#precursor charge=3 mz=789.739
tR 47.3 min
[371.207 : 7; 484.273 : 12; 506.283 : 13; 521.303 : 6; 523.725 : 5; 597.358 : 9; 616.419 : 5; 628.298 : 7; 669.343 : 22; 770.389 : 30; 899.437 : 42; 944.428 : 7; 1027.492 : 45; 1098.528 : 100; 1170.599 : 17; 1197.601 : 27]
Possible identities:
1. LIQEITASANEVAQETYSLMR 0.90
Backbone bonds with an ion: 9 of 20 | Neutral mass: 2366.195 Da
Matched peaks: b4 = 484.273, y4 = 506.283, b5 = 597.358, y5 = 669.343, y6 = 770.389, y7 = 899.437, y8 = 1027.492, y9 = 1098.528, b11 = 1170.599, y10 = 1197.601

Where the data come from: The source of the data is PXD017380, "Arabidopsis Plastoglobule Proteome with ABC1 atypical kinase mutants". Taxon: Arabidopsis thaliana. Sample conditions: strain: Col-0; time: 2.5 weeks growth; medium: soil, 16 hour photoperiod. For digestion, trypsin was used. MS instrument: Q Exactive.